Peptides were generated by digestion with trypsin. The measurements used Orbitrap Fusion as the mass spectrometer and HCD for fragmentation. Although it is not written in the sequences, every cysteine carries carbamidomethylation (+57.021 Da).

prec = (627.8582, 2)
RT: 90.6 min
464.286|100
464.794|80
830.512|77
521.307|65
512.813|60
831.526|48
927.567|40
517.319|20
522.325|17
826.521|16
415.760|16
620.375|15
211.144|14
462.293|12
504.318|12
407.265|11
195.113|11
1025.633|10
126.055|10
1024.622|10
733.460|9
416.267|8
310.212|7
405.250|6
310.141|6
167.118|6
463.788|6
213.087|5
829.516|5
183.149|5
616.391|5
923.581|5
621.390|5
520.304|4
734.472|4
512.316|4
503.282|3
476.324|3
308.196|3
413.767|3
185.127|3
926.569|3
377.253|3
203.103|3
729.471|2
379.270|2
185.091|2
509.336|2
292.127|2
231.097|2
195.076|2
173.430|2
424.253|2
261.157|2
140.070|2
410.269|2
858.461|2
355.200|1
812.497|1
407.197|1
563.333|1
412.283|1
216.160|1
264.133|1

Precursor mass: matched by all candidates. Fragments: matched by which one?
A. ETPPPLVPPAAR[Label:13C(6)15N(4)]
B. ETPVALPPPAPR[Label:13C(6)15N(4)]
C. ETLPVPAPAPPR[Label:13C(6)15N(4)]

Candidate A. Matching b and y ions: 13 for A, 7 for B and 5 for C.

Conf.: very high
Identified fragments: 167.118 y1-H2O | 183.149 internal-PL-CO | 185.127 y1 | 195.113 internal-PP | 203.103 a2 | 211.144 internal-PL | 213.087 b2-H2O | 231.097 b2 | 308.196 internal-PPL | 310.141 b3-H2O | 310.212 internal-PLV | 405.250 internal-PPPL | 407.197 b4-H2O | 407.265 internal-PPLV | 415.760 y8²⁺ | 424.253 y4 | 464.286 y9²⁺ | 504.318 internal-PPPLV | 512.813 y10²⁺ | 521.307 y5 | 563.333 y11²⁺ | 620.375 y6 | 733.460 y7 | 830.512 y8 | 927.567 y9 | 1024.622 y10 | 1025.633 y10 iso1